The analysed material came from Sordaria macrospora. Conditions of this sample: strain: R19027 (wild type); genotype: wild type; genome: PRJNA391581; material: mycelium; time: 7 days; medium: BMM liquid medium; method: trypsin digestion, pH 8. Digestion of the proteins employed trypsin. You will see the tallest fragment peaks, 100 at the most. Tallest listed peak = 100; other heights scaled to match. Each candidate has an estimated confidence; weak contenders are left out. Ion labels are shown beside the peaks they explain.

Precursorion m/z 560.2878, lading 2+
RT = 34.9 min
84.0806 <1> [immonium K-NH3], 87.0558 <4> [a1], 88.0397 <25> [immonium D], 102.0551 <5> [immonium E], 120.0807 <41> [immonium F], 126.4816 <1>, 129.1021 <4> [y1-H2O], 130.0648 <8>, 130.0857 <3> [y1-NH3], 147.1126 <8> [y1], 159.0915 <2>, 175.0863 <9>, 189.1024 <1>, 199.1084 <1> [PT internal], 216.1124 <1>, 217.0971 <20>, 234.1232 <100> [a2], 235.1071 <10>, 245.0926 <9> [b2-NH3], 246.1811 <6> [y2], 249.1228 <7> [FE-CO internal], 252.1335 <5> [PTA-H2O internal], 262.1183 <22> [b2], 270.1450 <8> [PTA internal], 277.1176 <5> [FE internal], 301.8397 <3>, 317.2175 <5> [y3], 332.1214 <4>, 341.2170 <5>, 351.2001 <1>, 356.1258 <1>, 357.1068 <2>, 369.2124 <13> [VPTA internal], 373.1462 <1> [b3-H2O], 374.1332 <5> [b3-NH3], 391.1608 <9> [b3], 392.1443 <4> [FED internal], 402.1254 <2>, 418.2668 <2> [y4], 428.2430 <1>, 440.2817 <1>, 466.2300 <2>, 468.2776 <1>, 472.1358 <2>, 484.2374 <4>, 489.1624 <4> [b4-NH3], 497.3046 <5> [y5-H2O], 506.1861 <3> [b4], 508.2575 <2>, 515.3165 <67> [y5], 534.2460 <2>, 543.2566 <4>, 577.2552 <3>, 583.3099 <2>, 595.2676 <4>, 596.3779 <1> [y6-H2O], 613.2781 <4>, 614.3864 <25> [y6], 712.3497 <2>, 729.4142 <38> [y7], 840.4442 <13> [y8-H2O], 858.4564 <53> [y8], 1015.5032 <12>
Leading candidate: NFEDVPTAVK - 0.99
Calculated monoisotopic mass: 1118.5608 Da | Bonds covered: 8 of 9 | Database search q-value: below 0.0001 | Species: Sordaria macrospora | Precursor neutral mass: 1118.561 Da | Specificity: one end was not made by the enzyme | Residues the ladder does not order: N1-F2